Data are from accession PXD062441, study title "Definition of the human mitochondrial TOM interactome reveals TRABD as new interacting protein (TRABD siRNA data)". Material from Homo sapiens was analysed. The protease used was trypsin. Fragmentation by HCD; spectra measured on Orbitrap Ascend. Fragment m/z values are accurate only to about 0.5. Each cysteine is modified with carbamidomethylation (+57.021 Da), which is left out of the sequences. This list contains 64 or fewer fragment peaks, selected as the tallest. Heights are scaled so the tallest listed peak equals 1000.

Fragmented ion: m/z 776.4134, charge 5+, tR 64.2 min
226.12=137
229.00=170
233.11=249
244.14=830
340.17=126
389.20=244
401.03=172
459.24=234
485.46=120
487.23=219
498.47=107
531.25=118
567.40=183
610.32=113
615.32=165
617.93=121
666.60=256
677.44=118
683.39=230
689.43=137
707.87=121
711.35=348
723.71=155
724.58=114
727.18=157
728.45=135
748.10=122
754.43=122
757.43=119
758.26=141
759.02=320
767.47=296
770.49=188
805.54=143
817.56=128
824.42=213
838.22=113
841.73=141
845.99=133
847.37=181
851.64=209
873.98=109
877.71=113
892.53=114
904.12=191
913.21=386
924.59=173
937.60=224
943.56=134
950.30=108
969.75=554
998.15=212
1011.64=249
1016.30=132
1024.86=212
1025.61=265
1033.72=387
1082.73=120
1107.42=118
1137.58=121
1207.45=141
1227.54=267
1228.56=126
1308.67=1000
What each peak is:
mz,ion
567.40,y(5)
485.46,y(9)++
1137.58,y(11)
617.93,y(12)++
666.60,y(13)++
1082.73,y(20)++
229.00,b(3)
1107.42,b(12)
969.75,y(9) or y(18)++
Ranked matches:
#1 GGNVGINSFGFGGSNVHIILR[Label:13C(6)15N(4)]PNTQPPPAPAPHATLPR[Label:13C(6)15N(4)] (highly likely, 90%)
Mods: a heavy SILAC label on R21 and a heavy SILAC label on R38; Theoretical neutral mass: 3877.0403 Da; Error: -2.5 ppm; Share of listed intensity explained: 13%; Backbone bonds with an ion: 8 of 37; From protein: Fatty acid synthase (FASN, P49327); Location: 385-422; Taxon: Homo sapiens; Measured neutral mass: 3877.031 Da; Order not fixed by the main ion series: G1-N3, V4-G12, G13-I18, I19-Q25, P28-A29, P30-H33, A34-R38